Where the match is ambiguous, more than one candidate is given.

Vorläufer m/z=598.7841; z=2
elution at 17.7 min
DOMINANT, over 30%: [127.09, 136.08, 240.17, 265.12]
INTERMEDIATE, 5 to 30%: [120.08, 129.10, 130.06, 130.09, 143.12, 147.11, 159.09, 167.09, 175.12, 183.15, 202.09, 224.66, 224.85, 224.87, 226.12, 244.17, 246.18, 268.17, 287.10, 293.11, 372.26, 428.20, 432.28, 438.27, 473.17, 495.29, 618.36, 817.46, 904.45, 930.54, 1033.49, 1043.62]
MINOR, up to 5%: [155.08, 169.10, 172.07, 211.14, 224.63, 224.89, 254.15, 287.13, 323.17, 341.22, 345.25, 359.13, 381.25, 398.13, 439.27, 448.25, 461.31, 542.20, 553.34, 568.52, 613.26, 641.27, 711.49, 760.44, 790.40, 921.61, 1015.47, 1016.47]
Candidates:
  YEND(cam)WSVVK [fairly confident]
PTMs: carbamidomethylation on D4
Chemical formula: C54H77N13O18
Calculated monoisotopic mass: 1195.5510 Da
Precursor error: +2.2 ppm
Intensity explained: 43%
Ions assigned:
  129.10 y1-H2O+
  130.09 y1-NH3+
  136.08 immonium Y
  147.11 y1+
  159.09 immonium W
  246.18 y2+
  265.12 a2+
  293.11 b2+
  345.25 y3+
  432.28 y4+
  473.17 int. ND(cam)W
  618.36 y5+
  790.40 y6+
  904.45 y7+
  1016.47 y8-NH3+
  1033.49 y8+

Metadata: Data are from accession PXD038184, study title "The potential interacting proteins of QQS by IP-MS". Sample species: Arabidopsis thaliana. Peptides were generated by digestion with trypsin. MS/MS on LTQ, fragmentation by HCD.